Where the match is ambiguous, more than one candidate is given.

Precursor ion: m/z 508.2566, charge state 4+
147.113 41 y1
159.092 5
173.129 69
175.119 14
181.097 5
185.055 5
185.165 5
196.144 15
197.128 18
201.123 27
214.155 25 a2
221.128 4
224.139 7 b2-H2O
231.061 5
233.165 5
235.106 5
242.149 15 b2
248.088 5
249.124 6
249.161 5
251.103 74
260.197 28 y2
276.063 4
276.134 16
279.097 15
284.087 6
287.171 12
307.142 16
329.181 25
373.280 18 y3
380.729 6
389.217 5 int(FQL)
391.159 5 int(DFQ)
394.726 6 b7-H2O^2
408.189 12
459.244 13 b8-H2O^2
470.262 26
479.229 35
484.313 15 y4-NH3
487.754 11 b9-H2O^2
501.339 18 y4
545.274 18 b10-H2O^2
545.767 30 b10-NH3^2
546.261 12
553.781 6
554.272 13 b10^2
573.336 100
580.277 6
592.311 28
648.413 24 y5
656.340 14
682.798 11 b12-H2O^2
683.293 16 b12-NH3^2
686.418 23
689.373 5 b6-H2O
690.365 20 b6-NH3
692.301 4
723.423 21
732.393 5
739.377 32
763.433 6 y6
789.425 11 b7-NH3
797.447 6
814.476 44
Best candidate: QLKEHAVEGDC[Carbamidomethyl]DFQLLK
Confidence: 0.99
PTMs: carbamidomethylation on C11 | Formula: C88H140N24O29S | Precursor error: +1.7 ppm | Bonds covered: 8 of 16 | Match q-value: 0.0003 | Taxon: Homo sapiens | Precursor neutral mass: 2028.997 Da | Order taken from the database: Q1-L2, K3-D10
Likely also present: DYFIATC[Carbamidomethyl]K, charge 2, m/z 509.24; its peaks: b2 279.097; y2 307.142; y3 408.189; y4 479.229; y5 592.311; y6 739.377

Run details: The sample was taken from Homo sapiens. The digesting enzyme was trypsin. Fragment spectra were generated by HCD and measured on Q Exactive HF.